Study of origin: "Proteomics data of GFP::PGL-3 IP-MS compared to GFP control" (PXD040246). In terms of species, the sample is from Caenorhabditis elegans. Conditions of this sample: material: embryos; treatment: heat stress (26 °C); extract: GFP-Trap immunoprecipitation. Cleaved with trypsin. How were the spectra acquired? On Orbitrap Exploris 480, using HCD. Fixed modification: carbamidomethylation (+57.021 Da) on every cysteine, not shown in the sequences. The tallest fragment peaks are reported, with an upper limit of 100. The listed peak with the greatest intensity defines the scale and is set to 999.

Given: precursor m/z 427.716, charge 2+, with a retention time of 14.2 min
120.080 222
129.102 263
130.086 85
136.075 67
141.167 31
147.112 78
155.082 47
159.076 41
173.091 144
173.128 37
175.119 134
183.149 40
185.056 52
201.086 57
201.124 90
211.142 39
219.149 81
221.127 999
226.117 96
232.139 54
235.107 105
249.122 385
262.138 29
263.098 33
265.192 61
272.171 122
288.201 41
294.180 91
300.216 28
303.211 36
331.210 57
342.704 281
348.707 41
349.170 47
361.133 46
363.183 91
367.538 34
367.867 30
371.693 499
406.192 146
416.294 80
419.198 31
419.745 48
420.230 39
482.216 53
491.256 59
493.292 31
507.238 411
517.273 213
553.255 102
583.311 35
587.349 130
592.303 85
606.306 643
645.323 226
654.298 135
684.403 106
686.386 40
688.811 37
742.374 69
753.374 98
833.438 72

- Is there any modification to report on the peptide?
  No modification to report.

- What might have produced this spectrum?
  1. TFVTGSDK (0.99)

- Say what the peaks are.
  120.080 is imm(F), 129.102 is y1-H2O, 130.086 is y1-NH3, 147.112 is y1, 159.076 is internal TG, 173.128 is internal VT-CO, 201.124 is internal VT, 221.127 is a2, 249.122 is b2, 262.138 is y2, 349.170 is y3, 361.133 is internal TGSD, 406.192 is y4, 419.198 is precursor-NH3++, 507.238 is y5, 606.306 is y6, 753.374 is y7

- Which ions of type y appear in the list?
  y1, y2, y3, y4, y5, y6 and y7.

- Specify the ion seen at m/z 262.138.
  Ion: y2. m/z: 262.138. Corresponds to the last 2 residues (DK), charge 1+.

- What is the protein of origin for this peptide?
  CWF19-like protein 2 homolog (cwf-19L2, Q10946), residues 40 to 47.